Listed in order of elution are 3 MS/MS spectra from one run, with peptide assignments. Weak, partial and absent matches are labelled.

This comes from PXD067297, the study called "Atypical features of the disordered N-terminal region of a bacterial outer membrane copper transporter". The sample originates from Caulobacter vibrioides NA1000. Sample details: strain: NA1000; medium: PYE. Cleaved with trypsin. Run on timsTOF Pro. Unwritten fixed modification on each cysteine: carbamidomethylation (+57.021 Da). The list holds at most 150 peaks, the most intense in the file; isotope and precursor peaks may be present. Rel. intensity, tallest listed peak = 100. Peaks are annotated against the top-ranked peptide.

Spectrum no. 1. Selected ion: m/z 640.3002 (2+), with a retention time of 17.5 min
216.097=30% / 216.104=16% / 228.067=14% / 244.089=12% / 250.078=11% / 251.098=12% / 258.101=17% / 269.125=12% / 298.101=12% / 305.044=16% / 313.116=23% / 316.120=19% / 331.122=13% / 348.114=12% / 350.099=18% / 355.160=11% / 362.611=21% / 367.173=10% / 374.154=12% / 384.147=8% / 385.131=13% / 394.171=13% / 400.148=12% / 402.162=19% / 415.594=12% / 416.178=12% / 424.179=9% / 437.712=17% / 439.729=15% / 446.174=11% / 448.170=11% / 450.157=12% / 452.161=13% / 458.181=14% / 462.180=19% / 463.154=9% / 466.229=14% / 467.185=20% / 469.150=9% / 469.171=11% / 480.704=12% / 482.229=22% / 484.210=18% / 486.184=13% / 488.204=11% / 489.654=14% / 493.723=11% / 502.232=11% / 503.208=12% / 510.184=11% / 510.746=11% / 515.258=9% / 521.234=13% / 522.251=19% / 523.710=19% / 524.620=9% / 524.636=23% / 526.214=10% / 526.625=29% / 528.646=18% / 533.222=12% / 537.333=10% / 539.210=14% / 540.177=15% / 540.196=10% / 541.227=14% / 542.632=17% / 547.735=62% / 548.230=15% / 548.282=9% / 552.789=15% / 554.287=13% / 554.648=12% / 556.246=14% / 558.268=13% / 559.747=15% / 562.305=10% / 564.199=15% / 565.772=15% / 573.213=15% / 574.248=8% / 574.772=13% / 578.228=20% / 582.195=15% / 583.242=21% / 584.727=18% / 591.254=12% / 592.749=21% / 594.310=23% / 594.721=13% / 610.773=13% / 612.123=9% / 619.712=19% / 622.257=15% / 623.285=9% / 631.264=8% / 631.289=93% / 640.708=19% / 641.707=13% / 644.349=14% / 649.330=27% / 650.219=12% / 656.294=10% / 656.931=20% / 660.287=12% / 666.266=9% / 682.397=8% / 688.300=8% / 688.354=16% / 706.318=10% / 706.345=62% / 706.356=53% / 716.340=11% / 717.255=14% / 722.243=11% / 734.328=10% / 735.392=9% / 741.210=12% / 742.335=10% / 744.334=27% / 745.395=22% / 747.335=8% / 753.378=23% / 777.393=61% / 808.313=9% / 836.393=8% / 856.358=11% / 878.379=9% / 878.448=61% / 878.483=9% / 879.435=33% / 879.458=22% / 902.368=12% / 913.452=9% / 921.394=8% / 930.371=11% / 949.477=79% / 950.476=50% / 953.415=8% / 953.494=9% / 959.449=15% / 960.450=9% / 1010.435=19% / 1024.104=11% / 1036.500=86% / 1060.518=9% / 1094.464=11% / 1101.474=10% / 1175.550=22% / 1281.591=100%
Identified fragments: y5 at 562.305 | y6 +S at 649.330 | y7 +G at 706.356 | y8 +A at 777.393 | y9 +T at 878.448 | y9(2+) at 439.729 | y10 +A at 949.477 | y11 +S at 1036.500 | b2 +NQ[+0.9840] at 244.089 | b3 +S at 331.122 | b4 +A at 402.162 | b5 +T at 503.208 | b6 +A at 574.248 | b7 +G at 631.264 | y7-18 at 688.354 | y10-18(2+) at 466.229 | y12-17(2+) at 574.772 | b3-18 at 313.116 | b4-18 at 384.147 | b4-17 at 385.131 | b5-17 at 486.184 | b6-18 at 556.246 | a2 at 216.097 | precursor-18(2+) at 631.289 | y9 iso1 at 879.458 | y10 iso1 at 950.476
Candidate: NQ[+0.9840]SATAGSMNAVK (0.85) or N[+0.9840]QSATAGSMNAVK (0.15)
The site of the modification is ambiguous.
Mods: deamidation on Q2; Chemical formula: C50H86N16O21S; Protein's organism: Caulobacter vibrioides; Order not fixed by the main ion series: N1-Q2, M9-K13

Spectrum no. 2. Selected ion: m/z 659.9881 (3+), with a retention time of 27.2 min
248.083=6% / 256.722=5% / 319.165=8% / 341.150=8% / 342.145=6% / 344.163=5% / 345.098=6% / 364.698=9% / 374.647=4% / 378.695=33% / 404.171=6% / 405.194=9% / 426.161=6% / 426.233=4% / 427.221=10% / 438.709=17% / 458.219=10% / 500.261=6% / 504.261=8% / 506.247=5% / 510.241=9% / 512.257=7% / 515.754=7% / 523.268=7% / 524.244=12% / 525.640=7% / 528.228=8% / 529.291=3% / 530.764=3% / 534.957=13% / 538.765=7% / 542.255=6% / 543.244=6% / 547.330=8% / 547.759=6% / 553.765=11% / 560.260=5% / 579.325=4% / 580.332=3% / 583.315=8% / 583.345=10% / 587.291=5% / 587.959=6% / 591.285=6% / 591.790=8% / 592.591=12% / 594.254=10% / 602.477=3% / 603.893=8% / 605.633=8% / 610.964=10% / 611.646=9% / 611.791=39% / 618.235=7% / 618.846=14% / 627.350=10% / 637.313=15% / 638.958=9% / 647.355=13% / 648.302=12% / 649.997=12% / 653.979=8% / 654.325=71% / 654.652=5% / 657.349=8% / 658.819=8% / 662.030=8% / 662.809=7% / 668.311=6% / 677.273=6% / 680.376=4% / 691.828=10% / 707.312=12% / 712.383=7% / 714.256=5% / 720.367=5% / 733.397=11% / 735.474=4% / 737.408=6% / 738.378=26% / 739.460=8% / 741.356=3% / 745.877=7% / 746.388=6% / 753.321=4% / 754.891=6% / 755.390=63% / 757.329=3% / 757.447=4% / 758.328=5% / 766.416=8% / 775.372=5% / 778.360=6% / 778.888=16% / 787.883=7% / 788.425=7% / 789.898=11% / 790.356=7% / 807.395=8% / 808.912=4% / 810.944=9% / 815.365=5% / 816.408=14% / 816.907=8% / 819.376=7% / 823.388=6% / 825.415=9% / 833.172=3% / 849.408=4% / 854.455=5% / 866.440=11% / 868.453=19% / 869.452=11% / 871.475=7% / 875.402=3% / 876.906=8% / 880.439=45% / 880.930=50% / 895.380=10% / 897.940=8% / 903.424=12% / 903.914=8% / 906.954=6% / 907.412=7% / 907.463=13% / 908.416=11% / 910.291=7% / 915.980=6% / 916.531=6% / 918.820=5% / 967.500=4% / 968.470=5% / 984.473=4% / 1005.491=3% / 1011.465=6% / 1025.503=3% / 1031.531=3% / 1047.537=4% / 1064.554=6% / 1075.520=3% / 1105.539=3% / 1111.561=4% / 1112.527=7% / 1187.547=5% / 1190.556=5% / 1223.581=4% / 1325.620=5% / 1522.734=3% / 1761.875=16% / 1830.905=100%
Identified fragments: y4 at 404.171 | y11(2+) at 611.791 | b5 at 542.255 | b7(2+) +LT at 378.695 | b8(2+) +P at 427.221 | b9 +D at 968.470 | b14(2+) at 787.883 | b15(2+) +G at 816.408 | b16(2+) +Q at 880.439 | b17 +A at 1830.905 | b5-18 at 524.244 | b6-18(2+) at 319.165 | b7-18 at 738.378 | b14-18(2+) at 778.888 | b15-18(2+) at 807.395 | b17-18(2+) at 906.954 | precursor-18(3+) at 653.979 | precursor-17(3+) at 654.325 | internal TTTT at 405.194 | internal PDQIH at 591.285 | b15(2+) iso1 at 816.907 | b17-18(2+) iso1 at 907.463
Candidate: HTTTTLTPDQIHDIGQAE (0.55)

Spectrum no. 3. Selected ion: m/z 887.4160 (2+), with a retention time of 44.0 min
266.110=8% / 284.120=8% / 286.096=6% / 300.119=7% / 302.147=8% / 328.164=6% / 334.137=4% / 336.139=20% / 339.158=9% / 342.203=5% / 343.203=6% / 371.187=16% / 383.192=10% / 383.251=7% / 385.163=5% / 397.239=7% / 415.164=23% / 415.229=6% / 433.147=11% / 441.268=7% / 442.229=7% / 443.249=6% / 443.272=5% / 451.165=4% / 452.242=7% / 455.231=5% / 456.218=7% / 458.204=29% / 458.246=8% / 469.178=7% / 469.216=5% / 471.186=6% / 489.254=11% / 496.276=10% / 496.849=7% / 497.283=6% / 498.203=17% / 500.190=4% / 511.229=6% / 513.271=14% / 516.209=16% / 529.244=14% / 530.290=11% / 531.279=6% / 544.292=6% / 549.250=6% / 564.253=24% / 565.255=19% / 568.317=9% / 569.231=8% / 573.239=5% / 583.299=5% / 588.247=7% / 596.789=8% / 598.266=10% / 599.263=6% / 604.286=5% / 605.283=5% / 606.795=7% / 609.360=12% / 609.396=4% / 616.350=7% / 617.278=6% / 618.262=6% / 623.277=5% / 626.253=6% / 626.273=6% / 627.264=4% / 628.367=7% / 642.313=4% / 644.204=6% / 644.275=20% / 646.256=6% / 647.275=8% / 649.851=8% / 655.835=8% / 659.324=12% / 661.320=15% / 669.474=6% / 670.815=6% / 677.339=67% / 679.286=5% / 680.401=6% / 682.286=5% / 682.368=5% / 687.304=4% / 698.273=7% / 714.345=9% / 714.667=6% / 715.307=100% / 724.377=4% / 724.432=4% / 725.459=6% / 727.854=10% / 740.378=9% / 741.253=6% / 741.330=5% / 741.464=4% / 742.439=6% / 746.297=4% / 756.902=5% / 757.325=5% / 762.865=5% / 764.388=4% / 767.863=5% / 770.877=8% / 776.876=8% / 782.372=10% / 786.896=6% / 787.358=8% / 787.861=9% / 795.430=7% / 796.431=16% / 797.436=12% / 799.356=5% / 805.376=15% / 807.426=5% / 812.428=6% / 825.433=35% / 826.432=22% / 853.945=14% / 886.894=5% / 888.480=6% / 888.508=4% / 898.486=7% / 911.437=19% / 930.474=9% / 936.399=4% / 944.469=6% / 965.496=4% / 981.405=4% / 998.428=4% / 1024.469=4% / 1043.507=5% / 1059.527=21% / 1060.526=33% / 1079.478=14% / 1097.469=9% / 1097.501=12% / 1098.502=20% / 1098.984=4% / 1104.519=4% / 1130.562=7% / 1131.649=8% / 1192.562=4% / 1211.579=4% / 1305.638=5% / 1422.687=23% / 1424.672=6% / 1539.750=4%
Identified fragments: y3 +TSE at 336.139 | y4 +D at 451.165 | y5 +L at 564.253 | y6 +L at 677.339 | y10 at 1059.527 | y11 +A at 1130.562 | b3 +DAP at 284.120 | b4 +M at 415.164 | b5 +T at 516.209 | b6 +Q at 644.275 | b7 +A at 715.307 | b10 +PDA at 998.428 | b11 +V at 1097.501 | b15 at 1539.750 | y6-18 at 659.324 | y9-18 at 944.469 | b3-18 at 266.110 | b5-18 at 498.203 | b6-18 at 626.253 | b7-17 at 698.273 | b10-17 at 981.405 | b11-18 at 1079.478 | b12-18 at 1192.562 | b13-18 at 1305.638 | internal LLD at 342.203 | internal PDAV at 383.192 | internal LLDT at 443.249 | internal PDAVL at 496.276 | internal PMTQA at 529.244 | internal PDAVLL at 609.360 | internal PDAVL iso1 at 497.283
Candidate: DAPMTQAPDAVLLDTSE (0.99)
Mods: none; Chemical formula: C74H120N18O30S; Protein's organism: Caulobacter vibrioides; Peptide ends: one end was not made by the enzyme; Order not fixed by the main ion series: D1-P3, P8-A10, S16-E17